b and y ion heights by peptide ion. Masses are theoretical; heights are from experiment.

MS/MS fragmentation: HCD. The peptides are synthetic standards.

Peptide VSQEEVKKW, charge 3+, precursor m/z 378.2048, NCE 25
(187.108,0.060) (b2)
(205.097,0.090) (y1)
(280.681,0.030) (y4^2+)
(333.192,0.080) (y2)
(400.711,0.020) (b7^2+)
(409.724,0.030) (y6^2+)
(461.287,0.060) (y3)
(473.753,0.100) (y7^2+)
(517.269,1.000) (y8^2+)
(560.355,0.040) (y4)
(573.251,0.020) (b5)
(689.398,0.060) (y5)
(800.415,0.020) (b7)
(818.441,0.140) (y6)

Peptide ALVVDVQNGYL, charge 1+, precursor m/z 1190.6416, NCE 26
(284.197,0.420) (b3)
(383.265,0.180) (b4)
(498.292,1.000) (b5)
(594.288,0.510) (y5)
(597.361,0.570) (b6)
(693.357,0.130) (y6)
(725.419,0.230) (b7)
(839.462,0.280) (b8)
(896.484,0.400) (b9)
(1059.547,0.530) (b10)

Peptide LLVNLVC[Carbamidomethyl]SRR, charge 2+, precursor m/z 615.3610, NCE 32
(175.119,0.800) (y1)
(227.175,1.000) (b2)
(326.244,0.140) (b3)
(395.721,0.100) (y6^2+)
(418.252,0.050) (y3)
(440.287,0.150) (b4)
(452.743,0.150) (y7^2+)
(502.277,0.640) (y8^2+)
(558.819,0.240) (y9^2+)
(677.351,0.150) (y5)
(790.435,0.230) (y6)
(904.478,0.180) (y7)
(1003.547,0.150) (y8)
(1055.603,0.200) (b9)

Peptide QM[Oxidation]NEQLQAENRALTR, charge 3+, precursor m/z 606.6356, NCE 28
(175.119,0.046) (y1)
(276.101,0.080) (b2)
(365.720,0.149) (y6^2+)
(430.241,0.115) (y7^2+)
(460.288,0.023) (y4)
(465.759,0.414) (y8^2+)
(519.187,0.034) (b4)
(529.789,0.667) (y9^2+)
(586.331,0.908) (y10^2+)
(650.360,0.747) (y11^2+)
(714.881,0.322) (y12^2+)
(771.903,1.000) (y13^2+)
(845.420,0.080) (y14^2+)

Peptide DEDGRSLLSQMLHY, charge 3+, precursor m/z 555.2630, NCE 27
(182.081,0.060) (y1)
(245.077,0.290) (b2)
(319.140,0.230) (y2)
(330.633,0.010) (b6^2+)
(346.165,0.030) (y5^2+)
(360.104,0.040) (b3)
(387.175,0.090) (b7^2+)
(389.681,0.110) (y6^2+)
(432.224,0.100) (y3)
(443.717,0.070) (b8^2+)
(446.223,0.050) (y7^2+)
(487.233,0.060) (b9^2+)
(563.265,0.210) (y4)
(573.226,0.010) (b5)
(652.843,0.180) (y11^2+)
(660.258,0.060) (b6)
(673.324,0.030) (b12^2+)
(691.323,0.130) (y5)
(710.356,1.000) (y12^2+)
(773.342,0.430) (b7)
(774.877,0.030) (y13^2+)
(778.355,0.530) (y6)
(886.427,0.180) (b8)
(891.439,0.110) (y7)
(973.458,0.020) (b9)

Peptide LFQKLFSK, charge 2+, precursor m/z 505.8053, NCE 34
(147.113,0.370) (y1)
(234.145,0.300) (y2)
(261.160,0.330) (b2)
(375.729,0.090) (y6^2+)
(381.213,0.350) (y3)
(389.218,0.080) (b3)
(449.263,0.740) (y7^2+)
(494.297,0.440) (y4)
(517.313,0.200) (b4)
(622.392,0.620) (y5)
(630.397,0.110) (b5)
(750.451,1.000) (y6)
(777.466,0.080) (b6)
(864.498,0.040) (b7)
(897.519,0.560) (y7)

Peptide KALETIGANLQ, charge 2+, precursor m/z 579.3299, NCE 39
(147.076,1.000) (y1)
(200.139,0.130) (b2)
(260.160,0.250) (y2)
(272.160,0.020) (b5^2+)
(313.223,0.090) (b3)
(357.213,0.010) (b7^2+)
(374.203,0.010) (y3)
(442.266,0.090) (b4)
(506.295,0.010) (b10^2+)
(543.314,0.130) (b5)
(656.398,0.120) (b6)
(713.419,0.120) (b7)
(784.456,0.130) (b8)
(898.499,0.160) (b9)
(1011.583,0.020) (b10)

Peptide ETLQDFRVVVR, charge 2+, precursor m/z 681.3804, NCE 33
(175.119,0.550) (y1)
(231.098,0.120) (b2)
(274.187,0.060) (y2)
(344.182,0.030) (b3)
(373.256,0.090) (y3)
(388.250,1.000) (y6^2+)
(445.764,0.050) (y7^2+)
(472.324,0.090) (y4)
(495.256,0.030) (b8^2+)
(509.793,0.050) (y8^2+)
(566.335,0.090) (y9^2+)
(587.267,0.030) (b5)
(616.859,0.340) (y10^2+)
(775.494,0.040) (y6)
(989.505,0.030) (b8)
(1018.579,0.020) (y8)
(1088.573,0.070) (b9)
(1187.642,0.140) (b10)

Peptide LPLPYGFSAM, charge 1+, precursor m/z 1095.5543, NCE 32
(150.058,0.050) (y1)
(211.144,0.420) (b2)
(221.095,0.080) (y2)
(308.127,0.070) (y3)
(324.228,0.150) (b3)
(421.281,0.090) (b4)
(455.196,0.080) (y4)
(512.217,0.060) (y5)
(584.344,0.070) (b5)
(641.366,0.040) (b6)
(772.333,1.000) (y7)
(788.434,0.050) (b7)
(875.466,0.030) (b8)
(885.417,0.110) (y8)
(946.503,0.030) (b9)
(982.470,0.090) (y9)

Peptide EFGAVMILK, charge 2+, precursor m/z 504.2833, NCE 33
(147.113,0.620) (y1)
(260.197,0.550) (y2)
(277.118,0.070) (b2)
(373.281,0.190) (y3)
(504.321,1.000) (y4)
(603.390,0.330) (y5)
(674.427,0.110) (y6)
(731.448,0.840) (y7)
(878.517,0.080) (y8)

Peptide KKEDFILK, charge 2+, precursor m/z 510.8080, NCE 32
(147.113,0.785) (y1)
(257.197,0.165) (b2)
(260.197,0.570) (y2)
(324.671,0.013) (b5^2+)
(373.281,0.063) (y3)
(381.213,0.051) (b6^2+)
(386.240,0.051) (b3)
(437.755,0.025) (b7^2+)
(446.761,0.152) (y7^2+)
(501.267,0.165) (b4)
(520.349,0.253) (y4)
(635.376,0.165) (y5)
(648.335,0.165) (b5)
(761.419,0.658) (b6)
(764.419,0.886) (y6)
(874.503,0.418) (b7)
(892.514,1.000) (y7)